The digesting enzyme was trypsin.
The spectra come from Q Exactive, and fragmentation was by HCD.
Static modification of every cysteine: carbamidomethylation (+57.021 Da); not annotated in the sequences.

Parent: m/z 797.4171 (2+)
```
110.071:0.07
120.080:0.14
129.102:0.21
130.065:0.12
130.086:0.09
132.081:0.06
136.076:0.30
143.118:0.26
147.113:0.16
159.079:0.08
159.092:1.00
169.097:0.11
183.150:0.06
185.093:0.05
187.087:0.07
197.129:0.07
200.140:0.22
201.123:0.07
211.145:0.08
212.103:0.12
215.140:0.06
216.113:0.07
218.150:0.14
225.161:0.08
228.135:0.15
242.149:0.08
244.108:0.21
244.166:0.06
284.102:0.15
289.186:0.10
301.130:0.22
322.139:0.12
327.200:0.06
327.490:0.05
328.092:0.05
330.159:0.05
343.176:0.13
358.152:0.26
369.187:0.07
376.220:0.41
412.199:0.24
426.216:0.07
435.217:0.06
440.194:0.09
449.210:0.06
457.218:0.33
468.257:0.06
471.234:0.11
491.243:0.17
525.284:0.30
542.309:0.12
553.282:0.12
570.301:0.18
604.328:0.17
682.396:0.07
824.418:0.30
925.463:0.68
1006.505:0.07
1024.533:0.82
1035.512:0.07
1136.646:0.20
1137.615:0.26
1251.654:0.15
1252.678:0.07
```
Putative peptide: VGWNIVTGYLDSAAK
Confidence: secure, 99%
Not ruled out: none found
Molecular formula: C73H112N18O22; Mass error: -0.1 ppm; Matched intensity: 70%; Bonds covered: 11 of 14; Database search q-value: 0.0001; Precursor neutral mass: 1592.820 Da
Annotated peaks: a_2 = 129.10, y_1-NH3 = 130.09, Imm-Y = 136.08, y_1 = 147.11, Imm-W = 159.09, y_2-H2O = 200.14, y_2-NH3 = 201.12, int. GW-CO = 216.11, y_2 = 218.15, int. NI = 228.14, int. GW = 244.11, y_3 = 289.19, int. WN = 301.13, int. TGY = 322.14, int. NIV = 327.20, b_3 = 343.18, int. GWN = 358.15, y_4 = 376.22, b_4-NH3 = 440.19, b_4 = 457.22, int. GWNI = 471.23, y_5 = 491.24, a_5 = 542.31, b_5-NH3 = 553.28, b_5 = 570.30, y_6 = 604.33, y_8 = 824.42, y_9 = 925.46, y_10-H2O = 1006.51, y_10 = 1024.53, y_11 = 1137.62, y_12 = 1251.65